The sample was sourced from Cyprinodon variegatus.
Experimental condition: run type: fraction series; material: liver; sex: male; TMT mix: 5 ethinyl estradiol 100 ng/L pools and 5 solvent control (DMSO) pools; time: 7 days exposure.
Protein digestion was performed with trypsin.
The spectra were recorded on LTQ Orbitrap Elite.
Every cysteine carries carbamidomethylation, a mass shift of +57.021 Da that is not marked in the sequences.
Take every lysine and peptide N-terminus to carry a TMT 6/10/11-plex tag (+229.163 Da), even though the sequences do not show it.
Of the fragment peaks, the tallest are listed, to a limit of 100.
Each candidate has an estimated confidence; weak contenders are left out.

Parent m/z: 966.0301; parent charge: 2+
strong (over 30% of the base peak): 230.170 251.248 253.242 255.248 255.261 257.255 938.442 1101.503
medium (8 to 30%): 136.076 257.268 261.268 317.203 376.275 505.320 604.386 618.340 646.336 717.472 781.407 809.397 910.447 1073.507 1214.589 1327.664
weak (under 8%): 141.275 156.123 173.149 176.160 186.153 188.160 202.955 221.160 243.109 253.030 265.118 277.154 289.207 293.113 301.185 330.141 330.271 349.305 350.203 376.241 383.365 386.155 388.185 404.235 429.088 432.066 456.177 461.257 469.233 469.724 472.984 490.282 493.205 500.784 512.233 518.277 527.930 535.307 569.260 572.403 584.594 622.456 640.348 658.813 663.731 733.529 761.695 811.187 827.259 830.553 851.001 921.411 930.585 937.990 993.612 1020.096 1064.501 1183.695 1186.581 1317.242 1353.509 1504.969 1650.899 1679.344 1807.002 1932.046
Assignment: SSGGQYEYILVEK 0.99
Mods: only the fixed ones
Chemical formula: C82[13C]8H141N17[15N]2O27
Mass error: +0.2 ppm
Bond coverage: 12 of 12
Protein match: Enoyl-CoA hydratase, mitochondrial (A0A3Q2FGB0)
Taxon: Cyprinodon variegatus
Precursor neutral mass: 1930.046 Da
Termini: one end was not made by the enzyme
Peak labels:
y1 376.275
y2 505.320
y3 604.386
y4 717.472
y5 830.553
y6 993.612
b1 317.203
b2 404.235
b3 461.257
b4 518.277
b5 646.336
b6 809.397
b7 938.442
b8 1101.503
b9 1214.589
b10 1327.664
b7-17 921.411
a1 289.207
a2 376.241
a4 490.282
a5 618.340
a6 781.407
a7 910.447
a8 1073.507
GGQ internal 243.109
SGGQ internal 330.141
YEY internal 456.177
YEYI internal 569.260
imm. Y 136.076
whole tag 230.170